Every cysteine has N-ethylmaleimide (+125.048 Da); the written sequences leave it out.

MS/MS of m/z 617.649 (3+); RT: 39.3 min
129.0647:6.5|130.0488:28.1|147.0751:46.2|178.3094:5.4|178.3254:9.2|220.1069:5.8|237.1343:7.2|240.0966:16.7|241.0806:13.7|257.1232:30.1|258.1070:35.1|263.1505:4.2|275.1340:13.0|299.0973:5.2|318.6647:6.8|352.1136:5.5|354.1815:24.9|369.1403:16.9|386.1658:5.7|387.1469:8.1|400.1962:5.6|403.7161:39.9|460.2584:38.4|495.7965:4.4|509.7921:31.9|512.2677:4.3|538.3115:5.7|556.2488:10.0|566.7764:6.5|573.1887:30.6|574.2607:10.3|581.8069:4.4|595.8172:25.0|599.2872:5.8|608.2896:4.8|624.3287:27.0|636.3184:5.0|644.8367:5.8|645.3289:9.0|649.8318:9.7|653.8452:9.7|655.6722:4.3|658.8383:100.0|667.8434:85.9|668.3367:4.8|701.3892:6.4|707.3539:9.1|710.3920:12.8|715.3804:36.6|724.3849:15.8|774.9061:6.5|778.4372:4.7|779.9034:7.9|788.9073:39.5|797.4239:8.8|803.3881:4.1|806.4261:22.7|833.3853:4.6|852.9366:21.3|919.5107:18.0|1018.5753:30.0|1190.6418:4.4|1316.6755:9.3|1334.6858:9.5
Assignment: ERVNHAVLVGDGSIEQQ - firm, 98%
Chemical formula: C77H127N25O28 | Calculated mass: 1849.9282 Da | Backbone bonds with an ion: 11 of 16 | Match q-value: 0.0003 | Order not fixed by the main ion series: E1-H5, G10-D11
Fragment ions: y1 (147.0751); y2 (275.1340); b5 (636.3184); b5^2 (318.6647); b6 (707.3539); b6^2 (354.1815); b7 (806.4261); b7^2 (403.7161); b8 (919.5107); b8^2 (460.2584); b9 (1018.5753); b9^2 (509.7921); b11 (1190.6418); b11^2 (595.8172); b12^2 (624.3287); b13 (1334.6858); b13^2 (667.8434); b14^2 (724.3849); b15^2 (788.9073); b16^2 (852.9366); y1-H2O (129.0647); y1-NH3 (130.0488); y2-H2O (257.1232); y2-NH3 (258.1070); y3-H2O (386.1658); y3-NH3 (387.1469); y13-NH3^2 (668.3367); b13-H2O (1316.6755); b13-H2O^2 (658.8383); b14-H2O^2 (715.3804); b15-H2O^2 (779.9034)

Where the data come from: Species in the dataset: Yarrowia lipolytica and Rhodotorula toruloides. Protease for the digest: trypsin. Fragmentation | HCD.